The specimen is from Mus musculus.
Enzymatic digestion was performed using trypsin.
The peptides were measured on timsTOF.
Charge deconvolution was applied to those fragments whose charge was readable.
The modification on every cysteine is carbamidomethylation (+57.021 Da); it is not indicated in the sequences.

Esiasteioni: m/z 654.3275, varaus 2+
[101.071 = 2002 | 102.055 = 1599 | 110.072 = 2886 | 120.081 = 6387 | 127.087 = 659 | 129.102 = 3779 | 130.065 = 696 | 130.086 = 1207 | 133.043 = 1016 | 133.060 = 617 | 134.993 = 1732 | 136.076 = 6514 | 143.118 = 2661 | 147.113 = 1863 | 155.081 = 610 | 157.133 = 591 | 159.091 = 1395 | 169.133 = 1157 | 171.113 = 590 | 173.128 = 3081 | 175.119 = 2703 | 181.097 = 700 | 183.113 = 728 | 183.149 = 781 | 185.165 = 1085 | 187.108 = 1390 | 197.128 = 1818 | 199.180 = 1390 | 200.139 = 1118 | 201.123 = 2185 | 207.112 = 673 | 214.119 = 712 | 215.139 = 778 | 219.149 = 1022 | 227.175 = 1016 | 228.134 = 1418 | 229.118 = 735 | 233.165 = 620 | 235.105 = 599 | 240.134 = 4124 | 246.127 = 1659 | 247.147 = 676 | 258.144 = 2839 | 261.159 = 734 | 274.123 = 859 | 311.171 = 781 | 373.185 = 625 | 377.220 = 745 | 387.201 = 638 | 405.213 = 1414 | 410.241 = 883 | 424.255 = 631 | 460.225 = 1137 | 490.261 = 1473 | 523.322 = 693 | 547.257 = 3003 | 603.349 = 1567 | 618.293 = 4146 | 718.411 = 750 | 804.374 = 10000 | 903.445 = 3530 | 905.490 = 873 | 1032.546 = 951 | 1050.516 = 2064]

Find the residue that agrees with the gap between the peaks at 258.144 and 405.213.
Between the peaks lies a gap of 147.069, matching phenylalanine (F), for which the residue mass is 147.068.

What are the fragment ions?
y1 175.119, y5 460.225, y6 547.257, y7 618.293, y8 804.374, y9 903.445, y10 1050.516, b3 258.144, b4 405.213, b3-H2O 240.134, b4-H2O 387.201, a4 377.220, immonium F 120.081, immonium W 159.091

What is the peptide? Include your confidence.
GSIFVWASGNGGR (prob. 99%)

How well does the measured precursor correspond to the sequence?
With a calculated m/z of 654.3282, the error comes to -1.1 ppm.

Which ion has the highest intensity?
Peak at m/z 804.374, assigned y8: the last 8 residues (WASGNGGR), charge 1+.

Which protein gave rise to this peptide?
Furin (Furin, P23188), residues 286 to 298 (other genes whose proteins hold it: 2).